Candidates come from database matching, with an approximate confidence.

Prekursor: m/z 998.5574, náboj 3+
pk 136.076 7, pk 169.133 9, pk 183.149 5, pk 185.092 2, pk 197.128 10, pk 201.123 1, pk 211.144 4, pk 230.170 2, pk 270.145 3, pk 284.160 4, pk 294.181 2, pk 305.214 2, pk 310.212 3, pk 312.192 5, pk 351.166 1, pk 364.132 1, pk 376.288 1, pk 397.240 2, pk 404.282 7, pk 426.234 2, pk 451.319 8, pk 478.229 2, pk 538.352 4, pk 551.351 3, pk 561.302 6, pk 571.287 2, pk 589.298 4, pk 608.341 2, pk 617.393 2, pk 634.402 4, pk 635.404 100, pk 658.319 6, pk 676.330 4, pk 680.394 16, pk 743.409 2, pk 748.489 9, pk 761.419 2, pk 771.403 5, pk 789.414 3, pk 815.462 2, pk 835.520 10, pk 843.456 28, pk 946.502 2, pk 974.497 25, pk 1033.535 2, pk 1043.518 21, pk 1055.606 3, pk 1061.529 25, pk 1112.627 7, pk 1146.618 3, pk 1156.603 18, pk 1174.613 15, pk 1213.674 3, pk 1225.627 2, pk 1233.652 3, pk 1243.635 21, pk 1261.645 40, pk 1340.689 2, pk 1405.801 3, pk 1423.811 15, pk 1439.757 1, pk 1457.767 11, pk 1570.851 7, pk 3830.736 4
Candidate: [+304.2071]-VFEYMSLSPVIPLTGGYSIPSK[+304.2071], 0.99
Modified residues: a TMTpro tag on the N-terminus and a TMTpro tag on K22 | Molecular formula: C128[13C]14H223N25[15N]4O38S | Error: +0.8 ppm | Share of listed intensity explained: 90% | Order not shown by the fragments: P9-V10, P12-L13, G16-Y17
Fragment matches: 451.319 = y1, 538.352 = y2, 635.404 = y3, 748.489 = y4, 835.520 = y5, 1055.606 = y7, 1112.627 = y8, 1213.674 = y9, 1423.811 = y11, 404.282 = b1, 551.351 = b2, 680.394 = b3, 843.456 = b4, 974.497 = b5, 1061.529 = b6, 1174.613 = b7, 1261.645 = b8, 1457.767 = b10, 1570.851 = b11, 617.393 = y3-H2O, 1405.801 = y11-H2O, 1043.518 = b6-H2O, 1156.603 = b7-H2O, 1243.635 = b8-H2O, 1340.689 = b9-H2O, 1439.757 = b10-H2O, 376.288 = a1, 815.462 = a4, 946.502 = a5, 1033.535 = a6, 1146.618 = a7, 1233.652 = a8, 169.133 = int(PV-CO), 183.149 = int(IP-CO), 185.092 = int(SP), 197.128 = int(PV), 201.123 = int(SL), 211.144 = int(IP), 284.160 = int(SPV), 294.181 = int(PLT-H2O), 310.212 = int(PVI), 312.192 = int(PLT), 426.234 = int(PLTGG), 589.298 = int(PLTGGY), 136.076 = imm. Y, 305.214 = tag ion

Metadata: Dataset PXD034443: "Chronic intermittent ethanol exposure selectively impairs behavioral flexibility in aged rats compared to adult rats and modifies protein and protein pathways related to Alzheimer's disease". The sample was obtained from Rattus norvegicus. Experimental condition: material: hippocampus; time: aged (70 weeks old at start); tmt mix: ethanol gavage and water gavage rats; fraction: 23. The protease here was trypsin. MS instrument: Q Exactive HF.